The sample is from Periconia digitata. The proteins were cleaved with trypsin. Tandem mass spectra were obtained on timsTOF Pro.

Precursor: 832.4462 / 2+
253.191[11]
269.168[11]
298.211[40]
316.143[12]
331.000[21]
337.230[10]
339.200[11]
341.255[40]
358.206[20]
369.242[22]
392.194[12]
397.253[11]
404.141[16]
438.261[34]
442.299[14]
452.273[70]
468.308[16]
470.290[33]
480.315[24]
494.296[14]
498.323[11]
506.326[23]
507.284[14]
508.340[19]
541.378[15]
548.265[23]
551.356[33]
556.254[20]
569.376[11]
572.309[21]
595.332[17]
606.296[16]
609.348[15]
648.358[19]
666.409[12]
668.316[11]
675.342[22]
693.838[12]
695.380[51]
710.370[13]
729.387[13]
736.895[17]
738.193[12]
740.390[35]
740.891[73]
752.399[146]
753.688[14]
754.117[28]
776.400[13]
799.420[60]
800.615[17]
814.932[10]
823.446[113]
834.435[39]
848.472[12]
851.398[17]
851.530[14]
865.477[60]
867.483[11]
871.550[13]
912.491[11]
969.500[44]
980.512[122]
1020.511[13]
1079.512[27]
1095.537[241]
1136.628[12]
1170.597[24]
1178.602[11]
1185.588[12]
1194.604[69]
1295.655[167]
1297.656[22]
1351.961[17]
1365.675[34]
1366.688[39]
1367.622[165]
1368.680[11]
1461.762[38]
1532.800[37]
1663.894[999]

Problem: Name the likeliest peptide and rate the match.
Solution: LALATVDDIGSNPHLK, probability 0.99

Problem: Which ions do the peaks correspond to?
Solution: 298.211 is b3, 341.255 is a4, 369.242 is b4, 397.253 is y3, 442.299 is a5, 470.290 is b5, 548.265 is y10++, 551.356 is b6-H2O, 675.342 is y13-NH3++, 695.380 is y6, 740.390 is y14++, 752.399 is y7, 799.420 is b8, 823.446 is parent-H2O++, 865.477 is y8, 912.491 is b9, 980.512 is y9, 1095.537 is y10, 1170.597 is b12, 1194.604 is y11, 1295.655 is y12, 1366.688 is y13, 1461.762 is y14-H2O, 1532.800 is y15-H2O, 1663.894 is parent

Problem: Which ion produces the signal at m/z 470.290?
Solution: m/z 470.290 is b5: the first 5 residues (LALAT), charge 1+.